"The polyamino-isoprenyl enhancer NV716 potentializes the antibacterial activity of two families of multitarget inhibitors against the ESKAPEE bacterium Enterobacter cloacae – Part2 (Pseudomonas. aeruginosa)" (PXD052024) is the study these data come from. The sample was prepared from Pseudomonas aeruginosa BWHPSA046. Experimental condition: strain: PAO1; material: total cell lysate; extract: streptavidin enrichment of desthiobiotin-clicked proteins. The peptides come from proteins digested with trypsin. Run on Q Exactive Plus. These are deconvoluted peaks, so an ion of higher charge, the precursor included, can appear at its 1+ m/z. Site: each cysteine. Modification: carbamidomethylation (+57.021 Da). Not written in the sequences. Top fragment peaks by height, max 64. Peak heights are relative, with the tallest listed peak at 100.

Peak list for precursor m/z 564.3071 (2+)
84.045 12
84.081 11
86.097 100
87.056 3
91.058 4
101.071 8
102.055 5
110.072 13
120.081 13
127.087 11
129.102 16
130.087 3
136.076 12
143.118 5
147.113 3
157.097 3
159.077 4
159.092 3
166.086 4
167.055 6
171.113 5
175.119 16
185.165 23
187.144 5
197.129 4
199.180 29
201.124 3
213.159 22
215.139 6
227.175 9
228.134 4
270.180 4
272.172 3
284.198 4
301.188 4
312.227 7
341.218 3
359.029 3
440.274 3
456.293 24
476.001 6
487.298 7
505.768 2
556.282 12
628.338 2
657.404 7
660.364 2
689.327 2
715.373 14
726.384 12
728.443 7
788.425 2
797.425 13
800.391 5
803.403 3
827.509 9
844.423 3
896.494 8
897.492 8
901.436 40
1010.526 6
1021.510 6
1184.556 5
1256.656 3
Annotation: imm E-H2O at 84.045 | imm L/I at 86.097 | imm E at 102.055 | y1 at 175.119 | a2 at 199.180 | b2 at 227.175 | b3 at 284.198 | y4 at 456.293 | y6 at 628.338 | y7 at 715.373 | y8 at 844.423 | y9 at 901.436
Candidates:
1. LLGESGDPLAR (99%)
Modifications: none
Chemical formula: C48H82N14O17
Precursor mass error: +1.2 ppm
Intensity explained: 43%
Order not fixed by the main ion series: G6-D7, P8-A10